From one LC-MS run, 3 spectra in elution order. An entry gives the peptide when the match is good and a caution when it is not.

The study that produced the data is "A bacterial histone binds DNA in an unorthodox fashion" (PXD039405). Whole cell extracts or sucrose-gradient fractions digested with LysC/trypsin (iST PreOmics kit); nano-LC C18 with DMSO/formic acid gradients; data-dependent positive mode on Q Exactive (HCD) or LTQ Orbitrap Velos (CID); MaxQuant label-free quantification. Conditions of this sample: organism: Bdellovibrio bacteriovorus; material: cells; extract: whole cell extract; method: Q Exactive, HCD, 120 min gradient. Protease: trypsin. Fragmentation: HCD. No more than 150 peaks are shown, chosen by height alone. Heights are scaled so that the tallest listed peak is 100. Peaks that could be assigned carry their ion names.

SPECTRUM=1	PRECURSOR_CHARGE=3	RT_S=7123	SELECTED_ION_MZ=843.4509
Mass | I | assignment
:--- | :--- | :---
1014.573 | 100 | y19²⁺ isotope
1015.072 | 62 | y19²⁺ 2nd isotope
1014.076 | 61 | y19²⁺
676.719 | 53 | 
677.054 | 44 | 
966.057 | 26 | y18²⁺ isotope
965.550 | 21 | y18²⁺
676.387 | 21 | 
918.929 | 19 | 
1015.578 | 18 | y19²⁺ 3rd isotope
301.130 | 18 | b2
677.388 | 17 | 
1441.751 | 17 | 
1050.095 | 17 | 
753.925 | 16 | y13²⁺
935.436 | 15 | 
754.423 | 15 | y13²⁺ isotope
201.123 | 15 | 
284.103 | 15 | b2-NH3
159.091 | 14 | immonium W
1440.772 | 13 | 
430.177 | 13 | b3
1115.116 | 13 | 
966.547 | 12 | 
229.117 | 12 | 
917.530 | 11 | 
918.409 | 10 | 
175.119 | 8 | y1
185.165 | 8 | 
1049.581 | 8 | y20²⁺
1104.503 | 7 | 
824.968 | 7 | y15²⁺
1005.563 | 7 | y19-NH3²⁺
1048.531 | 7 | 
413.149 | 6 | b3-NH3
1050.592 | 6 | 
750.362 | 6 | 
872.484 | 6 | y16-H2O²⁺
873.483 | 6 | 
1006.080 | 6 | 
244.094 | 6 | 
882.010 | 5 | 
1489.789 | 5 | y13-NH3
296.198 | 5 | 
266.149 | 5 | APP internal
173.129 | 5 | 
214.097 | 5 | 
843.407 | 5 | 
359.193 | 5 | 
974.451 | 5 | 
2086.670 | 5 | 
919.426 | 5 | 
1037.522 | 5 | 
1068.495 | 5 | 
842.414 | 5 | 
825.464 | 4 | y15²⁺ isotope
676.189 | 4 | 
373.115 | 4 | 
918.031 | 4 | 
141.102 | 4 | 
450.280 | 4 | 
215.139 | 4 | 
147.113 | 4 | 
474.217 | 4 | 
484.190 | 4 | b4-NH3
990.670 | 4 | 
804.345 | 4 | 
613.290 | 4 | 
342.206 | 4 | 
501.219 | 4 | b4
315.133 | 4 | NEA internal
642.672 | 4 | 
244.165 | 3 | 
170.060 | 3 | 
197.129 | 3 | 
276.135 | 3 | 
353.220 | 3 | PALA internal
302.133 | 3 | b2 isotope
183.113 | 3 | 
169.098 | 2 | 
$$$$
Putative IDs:
#1 WNEAPPALAAPALNLNEEVRPVR as its M+1 isotope [fairly confident, 90%]
Modifications: none | Molecular formula: C113H179N33O33 | Cleavages seen: 7 of 22 | Protein: Putative type 4 fimbrial biogenesis protein PilM (pilM, Q6MMP1) | Position in protein: 267-289 | Species: Bdellovibrio bacteriovorus | Stretches of unproven order: W1-N2, P6-L8, P11-V22

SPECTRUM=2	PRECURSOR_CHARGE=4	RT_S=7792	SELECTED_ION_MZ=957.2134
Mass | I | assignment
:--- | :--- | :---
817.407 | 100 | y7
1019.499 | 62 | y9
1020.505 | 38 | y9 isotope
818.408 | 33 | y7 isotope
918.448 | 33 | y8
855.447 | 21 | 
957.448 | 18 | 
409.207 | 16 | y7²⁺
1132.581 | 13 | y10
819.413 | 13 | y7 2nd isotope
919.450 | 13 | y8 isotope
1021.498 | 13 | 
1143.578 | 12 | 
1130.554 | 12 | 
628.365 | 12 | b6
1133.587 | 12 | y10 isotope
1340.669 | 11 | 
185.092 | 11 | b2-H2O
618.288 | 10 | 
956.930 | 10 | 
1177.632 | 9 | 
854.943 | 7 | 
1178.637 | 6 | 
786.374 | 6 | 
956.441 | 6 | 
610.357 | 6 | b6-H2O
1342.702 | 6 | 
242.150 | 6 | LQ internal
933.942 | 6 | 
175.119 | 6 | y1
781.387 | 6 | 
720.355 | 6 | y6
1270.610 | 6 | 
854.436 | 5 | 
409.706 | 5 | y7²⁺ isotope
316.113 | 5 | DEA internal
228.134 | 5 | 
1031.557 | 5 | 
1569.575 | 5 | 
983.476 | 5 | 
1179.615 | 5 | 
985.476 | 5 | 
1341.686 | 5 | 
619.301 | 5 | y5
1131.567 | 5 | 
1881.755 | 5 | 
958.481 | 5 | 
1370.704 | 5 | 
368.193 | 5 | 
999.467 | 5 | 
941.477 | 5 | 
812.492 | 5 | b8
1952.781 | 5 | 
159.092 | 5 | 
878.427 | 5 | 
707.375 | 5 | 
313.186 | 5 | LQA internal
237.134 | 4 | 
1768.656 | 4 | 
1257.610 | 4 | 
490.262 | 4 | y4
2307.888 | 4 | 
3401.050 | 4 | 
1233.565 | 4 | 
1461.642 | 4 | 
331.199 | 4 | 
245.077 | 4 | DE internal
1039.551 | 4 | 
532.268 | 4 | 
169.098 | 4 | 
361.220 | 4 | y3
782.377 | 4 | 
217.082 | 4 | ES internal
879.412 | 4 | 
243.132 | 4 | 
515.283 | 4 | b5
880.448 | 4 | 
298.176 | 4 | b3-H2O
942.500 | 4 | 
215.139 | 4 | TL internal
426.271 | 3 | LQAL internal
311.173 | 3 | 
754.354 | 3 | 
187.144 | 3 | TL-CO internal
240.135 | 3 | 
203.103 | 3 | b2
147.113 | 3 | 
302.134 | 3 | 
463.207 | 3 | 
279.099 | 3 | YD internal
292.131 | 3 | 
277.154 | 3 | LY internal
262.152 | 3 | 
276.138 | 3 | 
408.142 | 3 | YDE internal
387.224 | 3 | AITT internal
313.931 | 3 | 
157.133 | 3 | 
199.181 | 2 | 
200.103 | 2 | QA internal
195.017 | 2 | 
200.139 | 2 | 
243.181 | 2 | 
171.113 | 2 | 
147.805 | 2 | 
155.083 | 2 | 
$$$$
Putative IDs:
#1 TTLQALIALYDNC(cam)NSLHTNAYDEAITTPTEESVR as its M+1 isotope [leaning, 70%]
#2 TTLQALIAIYDNC(cam)NSLHTNAYDEAITTPTEESVR as its M+1 isotope [doubtful, 10%]

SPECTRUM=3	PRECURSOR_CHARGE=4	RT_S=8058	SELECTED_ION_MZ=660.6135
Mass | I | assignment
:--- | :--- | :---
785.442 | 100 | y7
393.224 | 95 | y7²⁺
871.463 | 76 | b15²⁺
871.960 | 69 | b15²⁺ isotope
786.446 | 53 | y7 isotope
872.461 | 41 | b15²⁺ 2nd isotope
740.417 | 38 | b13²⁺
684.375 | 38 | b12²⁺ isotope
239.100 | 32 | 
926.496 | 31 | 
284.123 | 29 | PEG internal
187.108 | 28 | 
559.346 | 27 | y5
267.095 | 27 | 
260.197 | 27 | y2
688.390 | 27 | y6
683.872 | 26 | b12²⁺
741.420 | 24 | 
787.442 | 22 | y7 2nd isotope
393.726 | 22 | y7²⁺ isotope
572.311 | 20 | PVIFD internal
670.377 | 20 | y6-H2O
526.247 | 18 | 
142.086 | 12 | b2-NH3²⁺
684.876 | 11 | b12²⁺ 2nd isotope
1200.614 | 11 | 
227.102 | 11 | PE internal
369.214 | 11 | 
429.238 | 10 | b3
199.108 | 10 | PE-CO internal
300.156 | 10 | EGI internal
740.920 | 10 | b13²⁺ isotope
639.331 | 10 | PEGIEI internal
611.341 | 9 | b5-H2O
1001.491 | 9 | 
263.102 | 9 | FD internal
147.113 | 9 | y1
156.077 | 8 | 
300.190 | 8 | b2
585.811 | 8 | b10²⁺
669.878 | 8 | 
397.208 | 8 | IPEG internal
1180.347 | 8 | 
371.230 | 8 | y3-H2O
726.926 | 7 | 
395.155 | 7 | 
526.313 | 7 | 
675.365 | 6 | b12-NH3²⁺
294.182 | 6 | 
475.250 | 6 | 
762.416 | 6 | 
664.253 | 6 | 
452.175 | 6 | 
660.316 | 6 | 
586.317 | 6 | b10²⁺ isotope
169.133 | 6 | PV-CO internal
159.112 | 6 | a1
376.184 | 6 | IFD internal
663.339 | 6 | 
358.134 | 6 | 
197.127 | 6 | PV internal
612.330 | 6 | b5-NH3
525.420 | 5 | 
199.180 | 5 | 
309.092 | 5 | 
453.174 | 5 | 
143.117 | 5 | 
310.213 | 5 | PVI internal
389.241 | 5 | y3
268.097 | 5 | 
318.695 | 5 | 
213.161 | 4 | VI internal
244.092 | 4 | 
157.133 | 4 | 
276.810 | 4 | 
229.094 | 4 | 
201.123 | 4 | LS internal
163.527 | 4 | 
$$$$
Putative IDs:
#1 K(cm)LELSLGFSHPVIFDIPEGIEIK [leaning, 75%]